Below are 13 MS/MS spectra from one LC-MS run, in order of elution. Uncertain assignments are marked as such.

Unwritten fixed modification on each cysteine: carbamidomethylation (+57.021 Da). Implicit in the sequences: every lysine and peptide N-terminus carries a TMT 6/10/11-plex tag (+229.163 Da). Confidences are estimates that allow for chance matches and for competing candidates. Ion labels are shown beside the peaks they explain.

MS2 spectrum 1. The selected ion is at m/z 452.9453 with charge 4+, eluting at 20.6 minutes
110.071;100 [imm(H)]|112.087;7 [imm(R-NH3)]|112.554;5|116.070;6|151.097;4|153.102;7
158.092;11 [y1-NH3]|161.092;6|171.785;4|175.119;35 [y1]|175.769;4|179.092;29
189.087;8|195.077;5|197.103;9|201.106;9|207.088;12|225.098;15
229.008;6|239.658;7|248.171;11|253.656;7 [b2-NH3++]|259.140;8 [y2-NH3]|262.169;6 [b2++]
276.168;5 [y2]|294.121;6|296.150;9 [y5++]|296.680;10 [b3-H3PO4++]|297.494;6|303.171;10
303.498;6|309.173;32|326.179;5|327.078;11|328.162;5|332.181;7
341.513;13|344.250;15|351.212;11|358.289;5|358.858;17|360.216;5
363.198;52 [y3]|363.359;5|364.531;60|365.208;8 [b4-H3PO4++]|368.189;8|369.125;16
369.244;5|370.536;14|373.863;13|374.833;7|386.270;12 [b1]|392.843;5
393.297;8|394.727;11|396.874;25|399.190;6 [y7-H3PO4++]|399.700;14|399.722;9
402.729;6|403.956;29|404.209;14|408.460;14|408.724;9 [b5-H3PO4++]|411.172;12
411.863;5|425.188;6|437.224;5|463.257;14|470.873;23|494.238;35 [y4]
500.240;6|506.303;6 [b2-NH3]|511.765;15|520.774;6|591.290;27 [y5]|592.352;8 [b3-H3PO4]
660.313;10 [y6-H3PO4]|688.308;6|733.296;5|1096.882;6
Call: RHS[Phospho]HSHS[Phospho]PMSTR
Match confidence: very high
Theoretical neutral mass: 1807.7542 Da
Precursor error: -1.1 ppm

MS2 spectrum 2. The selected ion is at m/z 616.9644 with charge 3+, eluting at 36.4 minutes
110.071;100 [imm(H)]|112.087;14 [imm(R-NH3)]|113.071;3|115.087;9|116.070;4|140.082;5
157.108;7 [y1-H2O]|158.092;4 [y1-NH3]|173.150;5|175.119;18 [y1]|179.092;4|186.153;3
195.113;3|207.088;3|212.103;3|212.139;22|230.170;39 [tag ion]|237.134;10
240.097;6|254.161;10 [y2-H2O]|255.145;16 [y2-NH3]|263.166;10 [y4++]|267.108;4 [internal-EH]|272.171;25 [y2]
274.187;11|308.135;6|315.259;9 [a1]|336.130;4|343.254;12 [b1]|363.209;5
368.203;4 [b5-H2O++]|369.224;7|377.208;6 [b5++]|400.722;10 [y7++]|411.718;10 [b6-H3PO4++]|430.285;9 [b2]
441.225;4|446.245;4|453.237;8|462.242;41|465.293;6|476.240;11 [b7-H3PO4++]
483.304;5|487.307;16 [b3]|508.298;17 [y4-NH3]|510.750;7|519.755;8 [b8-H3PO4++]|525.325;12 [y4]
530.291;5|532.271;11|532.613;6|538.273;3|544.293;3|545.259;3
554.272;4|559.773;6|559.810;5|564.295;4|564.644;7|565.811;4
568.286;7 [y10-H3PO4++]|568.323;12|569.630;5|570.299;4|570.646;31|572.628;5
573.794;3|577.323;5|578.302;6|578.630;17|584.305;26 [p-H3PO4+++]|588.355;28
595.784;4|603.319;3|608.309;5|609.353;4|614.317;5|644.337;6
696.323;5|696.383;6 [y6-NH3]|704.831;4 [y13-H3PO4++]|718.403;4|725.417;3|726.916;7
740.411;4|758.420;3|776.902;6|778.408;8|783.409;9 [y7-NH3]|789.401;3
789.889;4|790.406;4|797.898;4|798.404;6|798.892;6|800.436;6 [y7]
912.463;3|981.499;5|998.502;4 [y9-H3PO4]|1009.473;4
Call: LSGEHS[Phospho]ESSTPRPR
Match confidence: very high
Theoretical neutral mass: 1847.8730 Da
Precursor error: -0.9 ppm

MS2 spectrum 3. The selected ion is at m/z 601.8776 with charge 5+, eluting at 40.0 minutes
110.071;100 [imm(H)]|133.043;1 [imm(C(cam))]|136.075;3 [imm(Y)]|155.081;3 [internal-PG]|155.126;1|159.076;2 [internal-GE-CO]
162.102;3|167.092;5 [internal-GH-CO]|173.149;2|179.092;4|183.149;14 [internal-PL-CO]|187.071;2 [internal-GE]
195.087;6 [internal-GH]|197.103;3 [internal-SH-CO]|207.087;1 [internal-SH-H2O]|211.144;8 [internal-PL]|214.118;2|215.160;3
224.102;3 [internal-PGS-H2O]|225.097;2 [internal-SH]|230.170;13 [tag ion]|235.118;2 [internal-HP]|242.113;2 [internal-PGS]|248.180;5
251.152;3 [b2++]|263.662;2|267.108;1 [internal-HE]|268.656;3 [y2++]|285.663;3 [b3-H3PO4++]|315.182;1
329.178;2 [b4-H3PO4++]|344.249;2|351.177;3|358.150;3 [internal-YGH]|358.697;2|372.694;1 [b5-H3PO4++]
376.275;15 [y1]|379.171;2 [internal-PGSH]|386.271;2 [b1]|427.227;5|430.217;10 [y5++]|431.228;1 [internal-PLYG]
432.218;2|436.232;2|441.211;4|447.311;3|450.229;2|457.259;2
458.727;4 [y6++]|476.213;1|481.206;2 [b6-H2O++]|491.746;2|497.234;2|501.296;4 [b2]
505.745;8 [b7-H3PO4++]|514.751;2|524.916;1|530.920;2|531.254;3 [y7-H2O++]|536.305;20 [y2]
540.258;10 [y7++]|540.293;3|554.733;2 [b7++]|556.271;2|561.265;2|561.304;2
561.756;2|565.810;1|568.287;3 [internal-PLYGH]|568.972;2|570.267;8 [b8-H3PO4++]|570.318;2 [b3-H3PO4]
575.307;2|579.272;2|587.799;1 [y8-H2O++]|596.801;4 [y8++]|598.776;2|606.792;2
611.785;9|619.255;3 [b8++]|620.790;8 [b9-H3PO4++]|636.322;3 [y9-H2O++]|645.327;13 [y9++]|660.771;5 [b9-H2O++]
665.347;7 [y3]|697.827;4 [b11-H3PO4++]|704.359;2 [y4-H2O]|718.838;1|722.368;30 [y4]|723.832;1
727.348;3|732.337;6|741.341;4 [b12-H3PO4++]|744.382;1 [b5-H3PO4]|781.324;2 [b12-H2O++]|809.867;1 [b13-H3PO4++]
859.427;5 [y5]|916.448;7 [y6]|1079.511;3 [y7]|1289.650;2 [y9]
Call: RDS[Phospho]SSHEETPGSHPLYGHGECK
Match confidence: high
Other candidates: RDSS[Phospho]SHEETPGSHPLYGHGECK - very low
The peaks do not settle the modification site.
Theoretical neutral mass: 3004.3540 Da
Precursor error: -0.8 ppm

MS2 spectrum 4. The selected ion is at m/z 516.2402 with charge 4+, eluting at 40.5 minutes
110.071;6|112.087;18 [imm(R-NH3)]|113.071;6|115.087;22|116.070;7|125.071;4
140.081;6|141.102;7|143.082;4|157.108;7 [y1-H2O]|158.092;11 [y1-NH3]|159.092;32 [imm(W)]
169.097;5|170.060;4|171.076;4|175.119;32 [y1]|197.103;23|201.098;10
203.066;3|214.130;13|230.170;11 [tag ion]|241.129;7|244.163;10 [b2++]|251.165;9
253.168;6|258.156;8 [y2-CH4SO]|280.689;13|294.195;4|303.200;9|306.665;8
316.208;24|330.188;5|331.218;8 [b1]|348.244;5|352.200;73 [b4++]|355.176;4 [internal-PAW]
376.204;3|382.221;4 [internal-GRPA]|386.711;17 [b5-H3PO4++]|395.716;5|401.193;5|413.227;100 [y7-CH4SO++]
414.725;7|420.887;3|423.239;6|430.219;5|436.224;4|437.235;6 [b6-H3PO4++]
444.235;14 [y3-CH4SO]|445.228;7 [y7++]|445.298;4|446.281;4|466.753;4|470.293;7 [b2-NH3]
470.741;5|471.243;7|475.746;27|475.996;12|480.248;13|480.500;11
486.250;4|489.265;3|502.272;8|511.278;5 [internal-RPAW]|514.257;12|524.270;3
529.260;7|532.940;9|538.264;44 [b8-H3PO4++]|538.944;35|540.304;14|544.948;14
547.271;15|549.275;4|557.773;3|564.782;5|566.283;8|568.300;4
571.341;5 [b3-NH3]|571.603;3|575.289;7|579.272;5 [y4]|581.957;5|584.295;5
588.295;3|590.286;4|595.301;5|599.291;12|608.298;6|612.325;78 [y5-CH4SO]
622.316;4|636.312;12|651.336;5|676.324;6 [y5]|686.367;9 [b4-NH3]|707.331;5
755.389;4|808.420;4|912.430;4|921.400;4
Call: TRTDS[Phospho]TSDGRPAWM[Oxidation]R
Match confidence: moderate
Other candidates: TRTDST[Phospho]SDGRPAWM[Oxidation]R - very low; TRTDSTS[Phospho]DGRPAWM[Oxidation]R - very low
The peaks do not settle the modification site.

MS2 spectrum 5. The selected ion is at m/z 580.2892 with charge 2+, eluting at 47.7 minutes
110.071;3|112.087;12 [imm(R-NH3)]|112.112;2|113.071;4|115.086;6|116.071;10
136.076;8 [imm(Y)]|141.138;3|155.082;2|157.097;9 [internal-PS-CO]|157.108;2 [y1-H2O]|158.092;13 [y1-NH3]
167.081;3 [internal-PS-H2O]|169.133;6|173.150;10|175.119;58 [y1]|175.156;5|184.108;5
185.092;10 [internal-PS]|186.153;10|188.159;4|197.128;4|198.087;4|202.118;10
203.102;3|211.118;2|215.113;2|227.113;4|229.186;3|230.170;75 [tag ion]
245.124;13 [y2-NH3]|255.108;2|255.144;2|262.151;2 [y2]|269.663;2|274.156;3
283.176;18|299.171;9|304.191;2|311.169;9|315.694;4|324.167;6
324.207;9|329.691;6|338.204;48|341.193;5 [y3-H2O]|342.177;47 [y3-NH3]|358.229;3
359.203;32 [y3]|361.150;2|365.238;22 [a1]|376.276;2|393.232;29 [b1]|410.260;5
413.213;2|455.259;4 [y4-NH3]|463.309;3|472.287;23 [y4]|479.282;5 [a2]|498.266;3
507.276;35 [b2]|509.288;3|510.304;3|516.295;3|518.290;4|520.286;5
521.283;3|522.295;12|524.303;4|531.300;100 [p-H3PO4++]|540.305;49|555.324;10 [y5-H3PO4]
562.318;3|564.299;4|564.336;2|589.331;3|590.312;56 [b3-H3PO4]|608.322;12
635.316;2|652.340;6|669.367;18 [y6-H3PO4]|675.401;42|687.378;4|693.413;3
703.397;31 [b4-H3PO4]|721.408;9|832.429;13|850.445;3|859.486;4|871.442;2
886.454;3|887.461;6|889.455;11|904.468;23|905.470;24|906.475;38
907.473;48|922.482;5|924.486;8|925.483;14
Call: YNT[Phospho]LPSR
Match confidence: very high
Theoretical neutral mass: 1158.5637 Da
Precursor error: +0.1 ppm

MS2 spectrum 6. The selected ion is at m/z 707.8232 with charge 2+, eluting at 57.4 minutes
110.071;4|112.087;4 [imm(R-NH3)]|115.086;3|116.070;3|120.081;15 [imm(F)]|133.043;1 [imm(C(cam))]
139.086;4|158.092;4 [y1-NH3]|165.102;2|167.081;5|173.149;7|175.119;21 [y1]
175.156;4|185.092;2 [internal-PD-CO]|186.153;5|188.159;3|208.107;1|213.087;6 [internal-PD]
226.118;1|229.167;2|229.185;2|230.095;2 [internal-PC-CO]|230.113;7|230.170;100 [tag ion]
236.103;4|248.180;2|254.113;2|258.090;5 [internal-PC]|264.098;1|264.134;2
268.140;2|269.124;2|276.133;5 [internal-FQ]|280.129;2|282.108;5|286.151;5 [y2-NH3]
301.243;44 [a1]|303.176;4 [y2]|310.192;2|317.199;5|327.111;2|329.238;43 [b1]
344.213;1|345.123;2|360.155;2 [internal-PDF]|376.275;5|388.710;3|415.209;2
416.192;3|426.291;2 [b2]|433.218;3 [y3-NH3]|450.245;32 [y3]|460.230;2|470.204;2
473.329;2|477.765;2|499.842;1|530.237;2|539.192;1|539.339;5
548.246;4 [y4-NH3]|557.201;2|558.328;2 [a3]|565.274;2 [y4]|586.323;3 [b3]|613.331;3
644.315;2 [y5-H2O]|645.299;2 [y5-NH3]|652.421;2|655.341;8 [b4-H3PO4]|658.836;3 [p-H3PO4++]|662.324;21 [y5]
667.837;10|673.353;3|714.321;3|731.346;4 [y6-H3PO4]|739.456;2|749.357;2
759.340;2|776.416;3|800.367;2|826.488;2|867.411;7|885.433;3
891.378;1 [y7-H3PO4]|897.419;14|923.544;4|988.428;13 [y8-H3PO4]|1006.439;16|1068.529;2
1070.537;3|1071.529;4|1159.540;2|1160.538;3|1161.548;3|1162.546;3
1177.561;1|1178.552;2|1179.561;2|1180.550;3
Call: VPCS[Phospho]PDFQR
Match confidence: very high
Theoretical neutral mass: 1413.6315 Da
Precursor error: +0.3 ppm

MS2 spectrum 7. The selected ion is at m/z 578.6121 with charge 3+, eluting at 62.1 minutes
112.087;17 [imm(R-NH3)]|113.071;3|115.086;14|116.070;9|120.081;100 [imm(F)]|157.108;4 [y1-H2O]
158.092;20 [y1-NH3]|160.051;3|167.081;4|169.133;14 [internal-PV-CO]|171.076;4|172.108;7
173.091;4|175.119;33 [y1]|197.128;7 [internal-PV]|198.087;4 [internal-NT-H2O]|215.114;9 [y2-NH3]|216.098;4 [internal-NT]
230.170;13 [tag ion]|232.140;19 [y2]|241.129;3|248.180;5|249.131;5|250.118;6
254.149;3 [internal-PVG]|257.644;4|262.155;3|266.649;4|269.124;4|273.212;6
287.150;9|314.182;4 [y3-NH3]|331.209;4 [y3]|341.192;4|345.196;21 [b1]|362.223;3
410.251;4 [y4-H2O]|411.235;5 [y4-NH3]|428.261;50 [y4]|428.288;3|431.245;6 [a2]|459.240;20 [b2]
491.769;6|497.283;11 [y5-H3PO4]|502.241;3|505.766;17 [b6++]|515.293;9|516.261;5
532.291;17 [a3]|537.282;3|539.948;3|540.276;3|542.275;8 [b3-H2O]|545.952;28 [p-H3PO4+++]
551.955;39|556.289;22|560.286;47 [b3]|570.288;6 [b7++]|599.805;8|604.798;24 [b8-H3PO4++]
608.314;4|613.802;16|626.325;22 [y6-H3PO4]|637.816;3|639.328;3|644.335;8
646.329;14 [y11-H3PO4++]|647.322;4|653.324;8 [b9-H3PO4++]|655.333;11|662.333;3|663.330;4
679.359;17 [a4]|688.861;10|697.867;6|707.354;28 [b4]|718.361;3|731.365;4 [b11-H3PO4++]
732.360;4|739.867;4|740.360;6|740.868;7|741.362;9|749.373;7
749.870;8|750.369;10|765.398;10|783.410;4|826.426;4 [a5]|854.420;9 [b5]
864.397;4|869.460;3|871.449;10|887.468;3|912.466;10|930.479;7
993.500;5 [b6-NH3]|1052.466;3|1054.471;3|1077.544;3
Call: DNTFFRES[Phospho]PVGR
Match confidence: very high
Theoretical neutral mass: 1732.8137 Da
Precursor error: +0.5 ppm

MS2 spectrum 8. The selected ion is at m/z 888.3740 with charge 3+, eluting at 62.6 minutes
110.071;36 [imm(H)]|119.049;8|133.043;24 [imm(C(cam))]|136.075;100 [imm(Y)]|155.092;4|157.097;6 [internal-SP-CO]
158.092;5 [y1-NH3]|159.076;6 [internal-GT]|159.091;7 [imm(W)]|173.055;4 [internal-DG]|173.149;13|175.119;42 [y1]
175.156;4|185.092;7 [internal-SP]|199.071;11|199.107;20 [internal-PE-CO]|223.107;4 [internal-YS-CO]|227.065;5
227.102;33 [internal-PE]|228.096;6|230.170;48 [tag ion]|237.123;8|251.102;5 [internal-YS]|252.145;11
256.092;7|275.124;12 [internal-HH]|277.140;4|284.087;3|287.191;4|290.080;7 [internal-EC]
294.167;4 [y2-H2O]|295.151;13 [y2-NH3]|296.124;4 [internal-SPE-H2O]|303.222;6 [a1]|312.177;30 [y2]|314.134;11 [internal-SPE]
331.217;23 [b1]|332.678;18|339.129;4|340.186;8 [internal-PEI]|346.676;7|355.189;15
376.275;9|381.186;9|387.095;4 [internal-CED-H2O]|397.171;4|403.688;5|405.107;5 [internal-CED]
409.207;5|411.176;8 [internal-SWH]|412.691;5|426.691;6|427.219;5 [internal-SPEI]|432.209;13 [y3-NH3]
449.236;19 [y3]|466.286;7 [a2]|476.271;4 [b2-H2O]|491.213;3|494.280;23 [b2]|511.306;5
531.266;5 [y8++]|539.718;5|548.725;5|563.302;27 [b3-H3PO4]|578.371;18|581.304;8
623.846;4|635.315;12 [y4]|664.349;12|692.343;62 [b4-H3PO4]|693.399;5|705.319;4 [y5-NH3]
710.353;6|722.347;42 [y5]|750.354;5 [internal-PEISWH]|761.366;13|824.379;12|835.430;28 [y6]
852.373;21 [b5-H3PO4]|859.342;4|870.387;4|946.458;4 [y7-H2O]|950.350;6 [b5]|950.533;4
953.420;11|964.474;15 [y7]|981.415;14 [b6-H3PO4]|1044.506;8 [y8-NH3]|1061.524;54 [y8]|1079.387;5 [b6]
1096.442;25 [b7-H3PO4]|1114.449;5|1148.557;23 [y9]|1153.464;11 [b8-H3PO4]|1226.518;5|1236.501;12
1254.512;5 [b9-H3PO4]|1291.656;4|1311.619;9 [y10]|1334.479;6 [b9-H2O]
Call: TYS[Phospho]ECEDGTYSPEISWHHR
Match confidence: very high
Theoretical neutral mass: 2662.0998 Da
Precursor error: +0.1 ppm

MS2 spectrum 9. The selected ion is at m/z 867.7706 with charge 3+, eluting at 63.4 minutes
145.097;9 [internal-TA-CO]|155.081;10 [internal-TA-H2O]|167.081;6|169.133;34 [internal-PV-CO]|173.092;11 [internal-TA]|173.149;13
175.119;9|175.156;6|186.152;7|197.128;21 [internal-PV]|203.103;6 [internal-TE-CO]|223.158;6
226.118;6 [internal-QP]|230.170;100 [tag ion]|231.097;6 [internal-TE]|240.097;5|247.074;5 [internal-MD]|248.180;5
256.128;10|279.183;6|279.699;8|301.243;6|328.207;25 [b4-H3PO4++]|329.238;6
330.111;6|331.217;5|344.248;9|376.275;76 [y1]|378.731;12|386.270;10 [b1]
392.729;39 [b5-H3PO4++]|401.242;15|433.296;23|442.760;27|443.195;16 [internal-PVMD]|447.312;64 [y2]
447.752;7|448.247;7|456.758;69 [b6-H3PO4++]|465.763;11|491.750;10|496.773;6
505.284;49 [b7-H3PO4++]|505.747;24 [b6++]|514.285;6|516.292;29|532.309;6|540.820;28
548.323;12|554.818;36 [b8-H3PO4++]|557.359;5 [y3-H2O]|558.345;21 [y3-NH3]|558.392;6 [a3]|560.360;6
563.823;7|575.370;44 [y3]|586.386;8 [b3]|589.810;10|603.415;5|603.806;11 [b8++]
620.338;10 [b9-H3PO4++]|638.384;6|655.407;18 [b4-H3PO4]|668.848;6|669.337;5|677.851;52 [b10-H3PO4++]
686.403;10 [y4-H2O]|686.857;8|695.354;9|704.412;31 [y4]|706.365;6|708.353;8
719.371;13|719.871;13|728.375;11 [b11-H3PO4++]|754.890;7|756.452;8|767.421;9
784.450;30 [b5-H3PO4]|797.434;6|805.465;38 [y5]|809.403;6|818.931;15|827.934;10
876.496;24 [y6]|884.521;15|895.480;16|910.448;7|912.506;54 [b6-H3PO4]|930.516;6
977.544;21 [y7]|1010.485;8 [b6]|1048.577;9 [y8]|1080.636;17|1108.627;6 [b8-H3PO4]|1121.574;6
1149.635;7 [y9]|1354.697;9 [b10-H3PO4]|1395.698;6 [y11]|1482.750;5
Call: RSLS[Phospho]EQPVMDTATATEQAK
Match confidence: very high
Theoretical neutral mass: 2600.2923 Da
Precursor error: -0.9 ppm

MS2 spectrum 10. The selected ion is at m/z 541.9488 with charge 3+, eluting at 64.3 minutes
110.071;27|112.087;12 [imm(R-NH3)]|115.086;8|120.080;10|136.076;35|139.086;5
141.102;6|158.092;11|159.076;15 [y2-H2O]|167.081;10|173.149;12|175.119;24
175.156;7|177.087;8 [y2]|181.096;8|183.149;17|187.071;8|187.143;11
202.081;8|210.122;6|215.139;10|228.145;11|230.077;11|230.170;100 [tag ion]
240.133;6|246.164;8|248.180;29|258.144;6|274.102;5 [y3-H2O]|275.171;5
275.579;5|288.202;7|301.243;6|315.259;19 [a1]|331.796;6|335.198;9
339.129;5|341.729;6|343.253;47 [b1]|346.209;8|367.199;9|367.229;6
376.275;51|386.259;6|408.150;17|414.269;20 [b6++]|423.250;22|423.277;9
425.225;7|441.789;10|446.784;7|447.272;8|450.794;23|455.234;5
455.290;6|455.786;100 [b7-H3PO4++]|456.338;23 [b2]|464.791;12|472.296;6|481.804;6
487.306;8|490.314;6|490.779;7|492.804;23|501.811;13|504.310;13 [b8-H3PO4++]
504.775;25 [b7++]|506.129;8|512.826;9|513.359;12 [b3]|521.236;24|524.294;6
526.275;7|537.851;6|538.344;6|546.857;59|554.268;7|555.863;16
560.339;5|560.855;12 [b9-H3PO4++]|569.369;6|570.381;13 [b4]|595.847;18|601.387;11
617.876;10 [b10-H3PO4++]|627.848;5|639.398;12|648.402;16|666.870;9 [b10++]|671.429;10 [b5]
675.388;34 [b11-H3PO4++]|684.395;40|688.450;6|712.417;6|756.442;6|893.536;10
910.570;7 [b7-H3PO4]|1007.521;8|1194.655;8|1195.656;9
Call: LLGGTRT[Phospho]PINDAS
Match confidence: very high
Theoretical neutral mass: 1622.8232 Da
Precursor error: +0.8 ppm

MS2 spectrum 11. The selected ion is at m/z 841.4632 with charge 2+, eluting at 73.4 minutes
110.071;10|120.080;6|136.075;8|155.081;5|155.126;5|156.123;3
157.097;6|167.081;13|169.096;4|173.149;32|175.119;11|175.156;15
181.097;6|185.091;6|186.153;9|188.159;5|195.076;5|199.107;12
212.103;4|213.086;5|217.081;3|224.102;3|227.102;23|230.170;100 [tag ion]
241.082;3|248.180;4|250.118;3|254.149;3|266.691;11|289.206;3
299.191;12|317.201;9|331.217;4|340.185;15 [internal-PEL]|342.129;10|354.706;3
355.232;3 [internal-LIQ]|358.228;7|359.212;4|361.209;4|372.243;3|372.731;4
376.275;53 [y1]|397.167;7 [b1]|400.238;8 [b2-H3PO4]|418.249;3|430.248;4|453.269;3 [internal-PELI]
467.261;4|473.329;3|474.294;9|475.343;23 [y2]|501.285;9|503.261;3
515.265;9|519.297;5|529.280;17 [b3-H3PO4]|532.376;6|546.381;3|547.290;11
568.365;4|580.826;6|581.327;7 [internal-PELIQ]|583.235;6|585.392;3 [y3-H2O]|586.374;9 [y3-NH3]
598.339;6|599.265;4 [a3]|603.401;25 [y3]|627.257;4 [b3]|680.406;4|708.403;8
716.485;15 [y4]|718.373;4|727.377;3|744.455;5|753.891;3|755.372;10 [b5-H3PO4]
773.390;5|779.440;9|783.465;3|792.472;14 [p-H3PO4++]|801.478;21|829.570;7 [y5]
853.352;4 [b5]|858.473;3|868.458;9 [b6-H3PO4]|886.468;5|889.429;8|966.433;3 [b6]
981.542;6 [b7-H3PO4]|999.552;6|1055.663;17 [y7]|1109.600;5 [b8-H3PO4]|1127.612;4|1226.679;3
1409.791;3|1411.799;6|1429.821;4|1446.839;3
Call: S[Phospho]TEPELIQVK
Match confidence: moderate
Other candidates: ST[Phospho]EPELIQVK - very low
The peaks do not settle the modification site.

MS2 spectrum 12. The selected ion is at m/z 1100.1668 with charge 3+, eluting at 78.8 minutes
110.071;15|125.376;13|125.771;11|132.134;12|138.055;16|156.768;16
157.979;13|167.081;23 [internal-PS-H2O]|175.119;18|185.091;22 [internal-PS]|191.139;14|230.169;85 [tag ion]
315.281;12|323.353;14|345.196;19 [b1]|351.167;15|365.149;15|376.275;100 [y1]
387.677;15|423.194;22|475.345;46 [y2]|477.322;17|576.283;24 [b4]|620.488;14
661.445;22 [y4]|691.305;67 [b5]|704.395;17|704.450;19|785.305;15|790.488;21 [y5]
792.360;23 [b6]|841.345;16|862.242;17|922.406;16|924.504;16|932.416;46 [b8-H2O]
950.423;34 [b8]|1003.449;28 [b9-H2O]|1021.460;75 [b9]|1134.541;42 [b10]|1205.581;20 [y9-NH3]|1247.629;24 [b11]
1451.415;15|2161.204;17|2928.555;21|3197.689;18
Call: DSGSDTASAIIPS[Phospho]TT[Phospho]PSVDSDDESVVK
Match confidence: very low
Other candidates: DSGSDTASAIIPSTT[Phospho]PSVDS[Phospho]DDESVVK - very low; DSGSDTASAIIPSTT[Phospho]PS[Phospho]VDSDDESVVK - very low; DSGSDTASAIIPST[Phospho]T[Phospho]PSVDSDDESVVK - very low
The peaks do not settle the modification site.

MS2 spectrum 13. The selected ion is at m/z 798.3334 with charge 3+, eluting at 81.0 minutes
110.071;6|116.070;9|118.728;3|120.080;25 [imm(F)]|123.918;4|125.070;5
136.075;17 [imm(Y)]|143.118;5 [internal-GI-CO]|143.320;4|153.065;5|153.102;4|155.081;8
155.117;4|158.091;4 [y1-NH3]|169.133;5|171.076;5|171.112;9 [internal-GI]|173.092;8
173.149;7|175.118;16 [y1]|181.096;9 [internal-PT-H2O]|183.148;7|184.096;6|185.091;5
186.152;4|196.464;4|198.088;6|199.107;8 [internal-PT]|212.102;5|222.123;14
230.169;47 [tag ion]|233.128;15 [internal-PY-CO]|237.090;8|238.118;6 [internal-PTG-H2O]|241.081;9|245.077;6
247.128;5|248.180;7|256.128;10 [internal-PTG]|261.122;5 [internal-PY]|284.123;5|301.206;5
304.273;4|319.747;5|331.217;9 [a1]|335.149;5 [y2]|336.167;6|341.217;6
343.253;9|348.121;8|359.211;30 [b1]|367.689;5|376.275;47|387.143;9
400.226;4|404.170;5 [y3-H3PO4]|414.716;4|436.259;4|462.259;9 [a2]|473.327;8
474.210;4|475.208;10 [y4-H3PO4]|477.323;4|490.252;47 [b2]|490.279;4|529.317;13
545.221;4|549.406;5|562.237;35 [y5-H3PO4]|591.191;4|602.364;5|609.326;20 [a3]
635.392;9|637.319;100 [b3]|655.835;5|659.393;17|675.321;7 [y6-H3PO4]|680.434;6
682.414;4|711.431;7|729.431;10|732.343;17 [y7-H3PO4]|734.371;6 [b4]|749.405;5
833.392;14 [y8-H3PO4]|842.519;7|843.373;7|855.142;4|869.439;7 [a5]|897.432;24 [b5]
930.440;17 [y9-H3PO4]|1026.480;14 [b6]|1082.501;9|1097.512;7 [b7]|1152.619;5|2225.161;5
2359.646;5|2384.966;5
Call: EMFPYEAST[Phospho]PTGISAS[Phospho]CR
Match confidence: moderate
Other candidates: EMFPYEAS[Phospho]TPTGISAS[Phospho]CR - very low
The peaks do not settle the modification site.

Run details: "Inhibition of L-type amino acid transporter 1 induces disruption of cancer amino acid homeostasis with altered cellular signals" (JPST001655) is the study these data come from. The biological material was derived from Homo sapiens. Conditions of this sample: material: biliary tract cancer cells; strain: KKU-100; time: 15 min; extract: Fe(III)-IMAC phosphopeptide enrichment. The sample was digested using trypsin. The mass spectrometer was Q Exactive.